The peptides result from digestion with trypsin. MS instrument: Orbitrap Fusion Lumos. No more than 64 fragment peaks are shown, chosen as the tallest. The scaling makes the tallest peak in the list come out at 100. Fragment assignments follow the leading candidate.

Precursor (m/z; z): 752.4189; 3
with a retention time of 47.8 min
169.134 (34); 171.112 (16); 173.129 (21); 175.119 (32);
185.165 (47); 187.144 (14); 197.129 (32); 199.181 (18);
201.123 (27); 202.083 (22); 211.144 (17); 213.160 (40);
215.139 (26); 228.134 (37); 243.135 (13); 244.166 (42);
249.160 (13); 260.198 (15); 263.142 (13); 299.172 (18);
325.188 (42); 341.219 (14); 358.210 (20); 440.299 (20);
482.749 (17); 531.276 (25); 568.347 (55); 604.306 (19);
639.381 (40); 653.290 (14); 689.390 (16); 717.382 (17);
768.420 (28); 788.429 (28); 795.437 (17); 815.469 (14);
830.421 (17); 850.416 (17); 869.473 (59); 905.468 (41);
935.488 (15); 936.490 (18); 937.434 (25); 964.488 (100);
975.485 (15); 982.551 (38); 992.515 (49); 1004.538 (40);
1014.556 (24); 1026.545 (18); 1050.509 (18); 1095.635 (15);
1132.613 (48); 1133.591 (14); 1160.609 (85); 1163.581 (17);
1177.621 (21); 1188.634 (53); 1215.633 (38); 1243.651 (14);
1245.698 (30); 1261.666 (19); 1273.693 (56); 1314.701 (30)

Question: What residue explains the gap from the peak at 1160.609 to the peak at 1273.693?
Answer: Between the peaks lies a gap of 113.084, matching leucine or isoleucine (L/I), for which the residue mass is 113.084.

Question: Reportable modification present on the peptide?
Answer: Modifications to report: none.

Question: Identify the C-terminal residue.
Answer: K (lysine).

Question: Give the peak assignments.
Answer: y2 = 244.17; y3 = 358.21; y5 = 568.35; y6 = 639.38; y7 = 768.42; y8 = 869.47; y9 = 982.55; y10 = 1095.64; b4 = 440.30; b7 = 795.44; b10 = 1160.61; b11 = 1273.69; y17-NH3^2 = 935.49; b6-NH3^2 = 325.19

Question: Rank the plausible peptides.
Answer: LRVAPEEHPMLLTEAPLNPK
Conf.: fairly high

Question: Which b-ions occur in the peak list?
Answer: b4, b7, b10 and b11.

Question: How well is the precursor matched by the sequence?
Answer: +9.1 ppm, based on a calculated m/z of 752.4121.

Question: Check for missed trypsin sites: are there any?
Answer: 1, after R2.